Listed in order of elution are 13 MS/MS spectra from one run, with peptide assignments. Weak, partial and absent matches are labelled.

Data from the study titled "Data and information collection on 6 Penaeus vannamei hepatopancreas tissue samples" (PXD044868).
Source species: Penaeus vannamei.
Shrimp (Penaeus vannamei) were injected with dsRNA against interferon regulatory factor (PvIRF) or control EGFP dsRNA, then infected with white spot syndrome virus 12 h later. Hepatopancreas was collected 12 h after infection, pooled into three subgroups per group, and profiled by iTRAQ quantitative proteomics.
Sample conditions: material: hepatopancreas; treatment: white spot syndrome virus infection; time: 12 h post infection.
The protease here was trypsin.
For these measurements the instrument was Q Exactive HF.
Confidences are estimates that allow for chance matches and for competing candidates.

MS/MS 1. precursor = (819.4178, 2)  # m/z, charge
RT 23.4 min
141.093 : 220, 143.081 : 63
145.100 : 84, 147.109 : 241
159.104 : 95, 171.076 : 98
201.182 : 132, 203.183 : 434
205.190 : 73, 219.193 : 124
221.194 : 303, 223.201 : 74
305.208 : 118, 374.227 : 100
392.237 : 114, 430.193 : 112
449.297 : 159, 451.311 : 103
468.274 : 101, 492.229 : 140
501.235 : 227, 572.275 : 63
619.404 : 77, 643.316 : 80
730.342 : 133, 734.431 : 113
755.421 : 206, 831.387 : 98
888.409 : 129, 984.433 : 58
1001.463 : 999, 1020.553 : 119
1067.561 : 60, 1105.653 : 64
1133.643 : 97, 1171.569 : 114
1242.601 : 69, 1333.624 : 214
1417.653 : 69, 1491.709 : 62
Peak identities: 451.311 -> y1 +K[iTRAQ8plex]; 392.237 -> b1 +[iTRAQ8plex]-S
Putative peptide: [iTRAQ8plex]-SFGSSAGC[Carbamidomethyl]EK[iTRAQ8plex]
Estimated probability: 30%

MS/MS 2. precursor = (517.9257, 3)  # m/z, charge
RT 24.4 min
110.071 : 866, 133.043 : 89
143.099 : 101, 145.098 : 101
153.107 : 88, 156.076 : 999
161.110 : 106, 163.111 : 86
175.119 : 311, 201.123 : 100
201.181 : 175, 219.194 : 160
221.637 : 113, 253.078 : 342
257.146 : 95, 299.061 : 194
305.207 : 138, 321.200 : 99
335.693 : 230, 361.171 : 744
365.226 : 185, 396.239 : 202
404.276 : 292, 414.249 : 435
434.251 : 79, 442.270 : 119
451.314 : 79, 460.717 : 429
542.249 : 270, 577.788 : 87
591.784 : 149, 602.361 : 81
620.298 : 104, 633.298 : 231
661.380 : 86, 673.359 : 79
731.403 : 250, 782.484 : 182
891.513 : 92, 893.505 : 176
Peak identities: 156.076 -> y1 +H; 460.717 -> b5(2+); 542.249 -> b6(2+) +Y; 591.784 -> b7(2+) +V; 673.359 -> b3-NH3; 633.298 -> b8-H2O(2+); 110.071 -> immonium H
Putative peptide: [iTRAQ8plex]-NDRDDYVTIH
Estimated probability: 50%

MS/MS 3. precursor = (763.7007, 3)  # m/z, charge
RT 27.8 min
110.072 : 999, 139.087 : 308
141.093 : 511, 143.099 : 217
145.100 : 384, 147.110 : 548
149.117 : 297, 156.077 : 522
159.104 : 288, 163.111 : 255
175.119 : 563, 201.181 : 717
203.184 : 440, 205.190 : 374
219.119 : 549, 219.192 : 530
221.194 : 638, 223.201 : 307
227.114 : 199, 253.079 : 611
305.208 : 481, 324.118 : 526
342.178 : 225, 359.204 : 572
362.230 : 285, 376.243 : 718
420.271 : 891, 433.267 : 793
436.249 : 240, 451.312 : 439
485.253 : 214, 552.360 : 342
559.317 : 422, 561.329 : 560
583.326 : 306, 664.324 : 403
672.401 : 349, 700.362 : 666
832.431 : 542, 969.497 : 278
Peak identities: 175.119 -> y1 +R; 359.204 -> y3 +PS; 559.317 -> y5 +SL; 672.401 -> y6 +L; 832.431 -> y7 +C[Carbamidomethyl]; 969.497 -> y8 +H; 485.253 -> y8(2+); 433.267 -> b1 +[iTRAQ8plex]-Q; 561.329 -> b2 +Q; 342.178 -> y3-NH3; 110.072 -> immonium H
Putative peptide: [iTRAQ8plex]-QQPDN[Deamidated]SAGSEHC[Carbamidomethyl]LSLPSR at M+1
Estimated probability: 70%
Competing matches: [iTRAQ8plex]-QQPDNSAGSEHC[Carbamidomethyl]LSLPSR at M+2 (20%)
Either deamidation, or the instrument picked a heavier isotope.

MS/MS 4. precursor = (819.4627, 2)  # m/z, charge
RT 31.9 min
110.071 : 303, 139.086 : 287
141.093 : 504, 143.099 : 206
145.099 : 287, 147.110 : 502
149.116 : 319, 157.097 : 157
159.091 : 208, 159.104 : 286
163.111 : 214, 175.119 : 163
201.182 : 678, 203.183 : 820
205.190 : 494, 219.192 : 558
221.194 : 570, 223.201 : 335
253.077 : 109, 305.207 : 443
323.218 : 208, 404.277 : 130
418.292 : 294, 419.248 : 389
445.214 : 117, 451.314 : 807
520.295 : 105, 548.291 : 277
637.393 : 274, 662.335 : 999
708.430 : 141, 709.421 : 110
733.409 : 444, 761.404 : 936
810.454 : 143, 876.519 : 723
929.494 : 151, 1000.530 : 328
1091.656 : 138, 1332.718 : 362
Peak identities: 451.314 -> y1 +K[iTRAQ8plex]; 637.393 -> y2 +W; 708.430 -> y3 +A; 876.519 -> y5 +PA; 419.248 -> b1 +[iTRAQ8plex]-N; 548.291 -> b2 +E; 662.335 -> b3 +N; 761.404 -> b4 +V; 929.494 -> b6 +PA; 1000.530 -> b7 +A; 520.295 -> a2; 733.409 -> a4; 810.454 -> parent-NH3(2+); 159.091 -> immonium W
Putative peptide: [iTRAQ8plex]-NENVPAAWK[iTRAQ8plex] at M+1
Estimated probability: 99%
Share of listed intensity explained: 41%; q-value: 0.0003

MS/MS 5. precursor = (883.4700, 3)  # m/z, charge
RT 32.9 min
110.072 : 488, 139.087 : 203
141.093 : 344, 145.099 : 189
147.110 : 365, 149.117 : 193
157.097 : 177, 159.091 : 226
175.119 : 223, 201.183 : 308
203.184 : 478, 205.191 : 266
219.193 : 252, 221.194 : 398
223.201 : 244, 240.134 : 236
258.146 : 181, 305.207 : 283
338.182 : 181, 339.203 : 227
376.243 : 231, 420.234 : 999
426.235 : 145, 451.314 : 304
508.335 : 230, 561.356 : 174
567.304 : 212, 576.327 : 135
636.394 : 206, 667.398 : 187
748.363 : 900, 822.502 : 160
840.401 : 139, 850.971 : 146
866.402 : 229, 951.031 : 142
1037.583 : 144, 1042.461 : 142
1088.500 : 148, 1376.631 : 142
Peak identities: 175.119 -> y1 +R; 338.182 -> y2 +Y; 748.363 -> y6; 1088.500 -> y9 +PQD; 576.327 -> b3 +[iTRAQ8plex]-AAE; 561.356 -> b5(2+) +IK[iTRAQ8plex]; 667.398 -> b7(2+) +PD; 951.031 -> b12(2+); 339.203 -> internal LPQ
Putative peptide: [iTRAQ8plex]-AAEIK[iTRAQ8plex]PDNLPQDPSPEYR
Estimated probability: 90%
Mass error: -7.0 ppm; Share of listed intensity explained: 22%; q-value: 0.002; Cleavage: one end was not made by the enzyme

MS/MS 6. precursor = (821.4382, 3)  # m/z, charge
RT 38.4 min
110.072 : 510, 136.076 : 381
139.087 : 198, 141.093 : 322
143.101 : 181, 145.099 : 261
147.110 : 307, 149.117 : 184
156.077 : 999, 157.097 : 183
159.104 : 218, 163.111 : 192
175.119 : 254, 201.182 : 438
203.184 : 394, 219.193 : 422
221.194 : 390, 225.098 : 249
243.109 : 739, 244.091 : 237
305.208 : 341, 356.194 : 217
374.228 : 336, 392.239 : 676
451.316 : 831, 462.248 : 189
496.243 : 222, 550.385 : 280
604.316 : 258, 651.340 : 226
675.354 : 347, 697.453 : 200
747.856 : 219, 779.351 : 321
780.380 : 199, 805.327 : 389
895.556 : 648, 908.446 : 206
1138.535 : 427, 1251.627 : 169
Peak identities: 451.316 -> y1 +K[iTRAQ8plex]; 550.385 -> y2 +V; 697.453 -> y3 +F; 895.556 -> y5 +PT; 392.239 -> b1 +[iTRAQ8plex]-S; 651.340 -> b3 +MQ; 780.380 -> b4 +E; 908.446 -> b5 +Q; 1138.535 -> b7 +TE; 1251.627 -> b8 +I
Putative peptide: [iTRAQ8plex]-SMQEQTEINEAPTFVK[iTRAQ8plex] at M+2
Estimated probability: 99%
Share of listed intensity explained: 28%; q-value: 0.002

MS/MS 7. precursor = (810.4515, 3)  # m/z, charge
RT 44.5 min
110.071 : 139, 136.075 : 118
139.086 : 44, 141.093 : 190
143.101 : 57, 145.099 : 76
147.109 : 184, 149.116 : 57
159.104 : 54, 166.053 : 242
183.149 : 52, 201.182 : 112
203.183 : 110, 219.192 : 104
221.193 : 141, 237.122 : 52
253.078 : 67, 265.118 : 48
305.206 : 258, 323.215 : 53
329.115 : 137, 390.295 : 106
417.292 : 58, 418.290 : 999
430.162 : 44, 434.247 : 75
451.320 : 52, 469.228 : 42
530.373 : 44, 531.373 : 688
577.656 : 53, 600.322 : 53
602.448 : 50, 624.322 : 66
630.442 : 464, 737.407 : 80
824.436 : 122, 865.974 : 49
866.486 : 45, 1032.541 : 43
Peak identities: 600.322 -> y5; 1032.541 -> b6; 865.974 -> b9(2+) +EHK[iTRAQ8plex]; 110.071 -> immonium H
Putative peptide: [iTRAQ8plex]-QELELDEHK[iTRAQ8plex]VPIEEL
Estimated probability: 55%

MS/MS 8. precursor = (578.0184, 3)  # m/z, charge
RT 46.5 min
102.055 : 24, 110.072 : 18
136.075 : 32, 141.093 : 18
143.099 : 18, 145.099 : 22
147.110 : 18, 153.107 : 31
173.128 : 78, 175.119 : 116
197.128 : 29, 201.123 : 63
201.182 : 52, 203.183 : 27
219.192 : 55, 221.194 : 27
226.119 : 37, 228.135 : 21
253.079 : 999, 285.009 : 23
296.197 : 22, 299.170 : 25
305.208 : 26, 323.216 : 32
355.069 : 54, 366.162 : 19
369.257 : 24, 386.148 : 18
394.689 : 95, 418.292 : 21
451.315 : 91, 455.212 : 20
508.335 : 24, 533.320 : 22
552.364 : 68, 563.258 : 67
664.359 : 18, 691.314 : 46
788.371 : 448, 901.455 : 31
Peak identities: 451.315 -> y1 +K[iTRAQ8plex]; 552.364 -> y2 +T; 201.123 -> b2 +TV; 296.197 -> b3-H2O; 173.128 -> a2; 102.055 -> immonium E
Putative peptide: TVITVLPVEEVTK[iTRAQ8plex]
Estimated probability: 35%

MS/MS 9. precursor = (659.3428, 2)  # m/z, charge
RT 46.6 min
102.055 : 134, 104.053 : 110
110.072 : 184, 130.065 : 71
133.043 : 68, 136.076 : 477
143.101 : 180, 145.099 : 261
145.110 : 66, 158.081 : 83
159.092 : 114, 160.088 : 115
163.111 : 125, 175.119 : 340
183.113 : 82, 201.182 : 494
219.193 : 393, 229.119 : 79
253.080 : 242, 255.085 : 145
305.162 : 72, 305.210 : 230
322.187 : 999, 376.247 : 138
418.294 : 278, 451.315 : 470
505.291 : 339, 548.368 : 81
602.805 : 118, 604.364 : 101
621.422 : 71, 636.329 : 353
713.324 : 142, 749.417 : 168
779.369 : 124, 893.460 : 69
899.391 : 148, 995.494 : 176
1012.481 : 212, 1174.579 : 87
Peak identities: 175.119 -> y1 +R; 322.187 -> y2 +F; 713.324 -> y5 +EFD; 899.391 -> y7 +AD; 418.294 -> b1 +[iTRAQ8plex]-I; 604.364 -> b3 +AD; 995.494 -> b6 +EFD; 305.162 -> y2-NH3; 102.055 -> immonium E; 305.210 -> tag ion
Putative peptide: [iTRAQ8plex]-IADEFDFR at M+1
Estimated probability: 95%
Share of listed intensity explained: 32%; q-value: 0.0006

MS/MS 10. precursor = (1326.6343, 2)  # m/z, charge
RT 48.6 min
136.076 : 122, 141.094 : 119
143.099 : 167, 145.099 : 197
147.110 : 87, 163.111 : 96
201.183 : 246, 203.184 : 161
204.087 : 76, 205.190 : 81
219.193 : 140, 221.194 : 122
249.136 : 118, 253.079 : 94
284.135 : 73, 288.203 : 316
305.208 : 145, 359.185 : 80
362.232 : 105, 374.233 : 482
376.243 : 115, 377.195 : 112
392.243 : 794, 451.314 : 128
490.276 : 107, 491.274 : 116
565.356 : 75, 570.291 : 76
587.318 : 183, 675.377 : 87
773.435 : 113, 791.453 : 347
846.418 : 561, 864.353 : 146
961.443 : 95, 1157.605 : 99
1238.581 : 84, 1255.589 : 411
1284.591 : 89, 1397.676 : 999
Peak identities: 288.203 -> y2 +RL; 587.318 -> y5 +PSD; 846.418 -> y8 +GAM; 961.443 -> y9 +D; 1397.676 -> y13; 392.243 -> b1 +[iTRAQ8plex]-S; 675.377 -> b3 +PW; 1255.589 -> b8; 570.291 -> y5-NH3; 136.076 -> immonium Y
Putative peptide: [iTRAQ8plex]-SPWSNTYDPPLEDGAMPSDRL
Estimated probability: 90%
Mass error: +2.3 ppm; Share of listed intensity explained: 47%; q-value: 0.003; Cleavage: one end was not made by the enzyme

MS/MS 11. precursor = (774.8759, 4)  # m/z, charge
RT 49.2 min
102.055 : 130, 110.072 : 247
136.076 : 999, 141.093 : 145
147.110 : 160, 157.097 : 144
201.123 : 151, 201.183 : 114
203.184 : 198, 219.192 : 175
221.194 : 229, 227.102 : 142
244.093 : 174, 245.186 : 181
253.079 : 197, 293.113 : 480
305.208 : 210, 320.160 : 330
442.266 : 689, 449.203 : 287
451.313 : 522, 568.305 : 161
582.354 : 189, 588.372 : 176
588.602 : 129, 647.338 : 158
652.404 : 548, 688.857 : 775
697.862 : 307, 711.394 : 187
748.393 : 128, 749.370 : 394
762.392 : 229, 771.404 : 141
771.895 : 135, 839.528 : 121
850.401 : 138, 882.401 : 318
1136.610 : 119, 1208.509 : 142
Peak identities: 451.313 -> y1 +K[iTRAQ8plex]; 582.354 -> y2 +M; 711.394 -> y3 +E; 771.404 -> y11(2+); 749.370 -> b5; 1208.509 -> b9; 762.392 -> y11-H2O(2+); 102.055 -> immonium E; 136.076 -> immonium Y
Putative peptide: [iTRAQ8plex]-GASDNPC[Carbamidomethyl]SDIYAGPEAFSEIEMK[iTRAQ8plex]
Estimated probability: 90%
Mass error: +2.2 ppm; Share of listed intensity explained: 28%; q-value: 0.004; Cleavage: one end was not made by the enzyme

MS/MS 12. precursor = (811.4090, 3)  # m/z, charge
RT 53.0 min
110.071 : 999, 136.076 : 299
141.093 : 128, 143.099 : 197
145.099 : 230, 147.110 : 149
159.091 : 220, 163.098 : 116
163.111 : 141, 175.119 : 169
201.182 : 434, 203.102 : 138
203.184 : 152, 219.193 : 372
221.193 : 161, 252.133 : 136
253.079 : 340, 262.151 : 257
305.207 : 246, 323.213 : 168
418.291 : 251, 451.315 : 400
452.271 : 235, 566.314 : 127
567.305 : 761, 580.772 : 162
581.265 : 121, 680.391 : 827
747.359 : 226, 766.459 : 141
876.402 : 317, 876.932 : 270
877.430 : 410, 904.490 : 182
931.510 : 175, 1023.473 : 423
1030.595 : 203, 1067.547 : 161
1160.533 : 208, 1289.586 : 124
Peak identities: 203.102 -> y2 +PS; 747.359 -> y7; 876.402 -> y8 +E; 1023.473 -> y9 +F; 1160.533 -> y10 +H; 580.772 -> y10(2+); 1289.586 -> y11 +E; 876.932 -> y16(2+); 567.305 -> b2 +[iTRAQ8plex]-FD; 680.391 -> b3 +L; 931.510 -> b6 +PPG; 1030.595 -> b7 +V; 252.133 -> internal PPG; 110.071 -> immonium H; 877.430 -> y16(2+) 13C
Putative peptide: [iTRAQ8plex]-FDLPPGVLEHFETATRDPS
Estimated probability: 90%
Mass error: -11.3 ppm; Share of listed intensity explained: 50%; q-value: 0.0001; Cleavage: one end was not made by the enzyme

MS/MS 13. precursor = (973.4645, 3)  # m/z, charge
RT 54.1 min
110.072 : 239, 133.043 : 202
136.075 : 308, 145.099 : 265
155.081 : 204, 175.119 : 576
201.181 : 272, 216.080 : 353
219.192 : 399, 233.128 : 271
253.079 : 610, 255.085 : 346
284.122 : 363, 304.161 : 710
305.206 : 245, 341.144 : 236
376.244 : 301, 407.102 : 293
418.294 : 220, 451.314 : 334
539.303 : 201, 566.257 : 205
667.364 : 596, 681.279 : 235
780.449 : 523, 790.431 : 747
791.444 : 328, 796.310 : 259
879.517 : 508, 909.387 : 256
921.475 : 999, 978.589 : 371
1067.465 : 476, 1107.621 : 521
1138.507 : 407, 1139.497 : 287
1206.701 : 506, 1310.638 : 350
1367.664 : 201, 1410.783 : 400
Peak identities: 175.119 -> y1 +R; 304.161 -> y2 +E; 566.257 -> y4 +FD; 681.279 -> y5 +D; 341.144 -> y5(2+); 796.310 -> y6 +D; 909.387 -> y7 +L; 1067.465 -> y9 +SA; 1138.507 -> y10 +A; 376.244 -> b1 +[iTRAQ8plex]-A; 790.431 -> b6; 921.475 -> b7 +M; 1310.638 -> b10 +PYE; 1367.664 -> b11 +G; 136.075 -> immonium Y
Putative peptide: [iTRAQ8plex]-ATGAGQMPYEGP[Oxidation]GELASALDDFDER at M+1
Estimated probability: 90%
Share of listed intensity explained: 41%